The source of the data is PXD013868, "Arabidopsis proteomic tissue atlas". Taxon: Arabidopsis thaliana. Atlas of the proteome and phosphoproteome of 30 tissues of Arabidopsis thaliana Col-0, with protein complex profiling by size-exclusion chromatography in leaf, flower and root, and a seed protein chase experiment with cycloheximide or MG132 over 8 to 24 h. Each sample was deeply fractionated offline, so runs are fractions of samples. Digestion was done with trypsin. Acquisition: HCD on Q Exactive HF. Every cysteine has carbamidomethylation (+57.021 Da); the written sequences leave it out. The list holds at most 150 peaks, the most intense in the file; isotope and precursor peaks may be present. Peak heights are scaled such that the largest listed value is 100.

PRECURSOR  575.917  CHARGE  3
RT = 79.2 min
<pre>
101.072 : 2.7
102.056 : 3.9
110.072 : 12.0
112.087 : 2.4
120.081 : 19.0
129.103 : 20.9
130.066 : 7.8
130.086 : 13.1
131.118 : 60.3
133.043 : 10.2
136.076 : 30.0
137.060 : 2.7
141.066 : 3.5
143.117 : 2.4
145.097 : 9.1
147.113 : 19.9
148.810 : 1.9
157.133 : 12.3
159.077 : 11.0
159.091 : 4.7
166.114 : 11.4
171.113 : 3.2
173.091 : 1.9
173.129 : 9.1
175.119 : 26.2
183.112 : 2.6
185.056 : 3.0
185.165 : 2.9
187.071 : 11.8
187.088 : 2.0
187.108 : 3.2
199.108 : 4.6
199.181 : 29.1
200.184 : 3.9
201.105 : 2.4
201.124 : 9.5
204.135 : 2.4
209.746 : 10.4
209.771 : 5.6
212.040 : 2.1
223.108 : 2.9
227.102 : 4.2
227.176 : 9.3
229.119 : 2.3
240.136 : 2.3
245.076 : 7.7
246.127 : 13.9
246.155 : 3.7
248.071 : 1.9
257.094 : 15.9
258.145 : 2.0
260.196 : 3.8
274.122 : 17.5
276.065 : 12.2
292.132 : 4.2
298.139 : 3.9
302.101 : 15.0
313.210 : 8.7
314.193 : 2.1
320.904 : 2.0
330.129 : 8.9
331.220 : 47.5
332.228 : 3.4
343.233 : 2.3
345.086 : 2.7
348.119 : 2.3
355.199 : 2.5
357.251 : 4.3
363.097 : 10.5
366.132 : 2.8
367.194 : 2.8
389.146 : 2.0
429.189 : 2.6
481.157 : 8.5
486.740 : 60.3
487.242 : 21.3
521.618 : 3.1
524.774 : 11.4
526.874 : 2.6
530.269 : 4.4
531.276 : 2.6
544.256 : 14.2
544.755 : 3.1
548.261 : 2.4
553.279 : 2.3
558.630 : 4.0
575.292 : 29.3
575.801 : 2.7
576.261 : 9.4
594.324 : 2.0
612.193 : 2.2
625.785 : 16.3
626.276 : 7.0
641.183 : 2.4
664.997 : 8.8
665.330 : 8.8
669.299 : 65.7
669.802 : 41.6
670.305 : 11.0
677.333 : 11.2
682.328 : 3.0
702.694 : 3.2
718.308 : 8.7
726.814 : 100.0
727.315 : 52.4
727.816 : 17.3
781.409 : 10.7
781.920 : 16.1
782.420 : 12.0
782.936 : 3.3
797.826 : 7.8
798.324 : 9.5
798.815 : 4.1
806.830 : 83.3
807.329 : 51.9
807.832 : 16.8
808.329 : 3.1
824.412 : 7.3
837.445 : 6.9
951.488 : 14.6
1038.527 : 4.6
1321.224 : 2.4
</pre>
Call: LCDSYDMFFTDRR (0.99)
Modified residues: only the fixed ones
Formula: C74H108N20O24S2
Calculated monoisotopic mass: 1724.7287 Da
Backbone bonds with an ion: 8 of 12
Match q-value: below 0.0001
Order not fixed by the main ion series: M7-D11
Marked peaks:
  112.09 R-NH3 immonium
  120.08 F immonium
  133.04 C(cam) immonium
  136.08 Y immonium
  166.11 y2++
  175.12 y1
  246.13 a2
  248.07 internal CD-CO
  274.12 b2
  276.07 internal CD
  313.21 y2-H2O
  314.19 y2-NH3
  331.22 y2
  345.09 internal CDS-H2O
  348.12 internal DSY-H2O
  363.10 internal CDS
  366.13 internal DSY
  389.15 b3
  481.16 internal DSYD
  486.74 y7++
  487.24 y7++ isotope
  530.27 y4-NH3
  531.28 y4-NH3 isotope
  544.26 y8++
  544.76 y8++ isotope
  625.79 y9++
  669.30 y10++
  669.80 y10++ isotope
  670.31 y10++ 2nd isotope
  677.33 y5-NH3
  726.81 y11++
  727.32 y11++ isotope
  727.82 y11++ 2nd isotope
  797.83 y12-H2O++
  798.32 y12-NH3++
  806.83 y12++
  807.33 y12++ isotope
  807.83 y12++ 2nd isotope
  808.33 y12++ 3rd isotope
  824.41 y6-NH3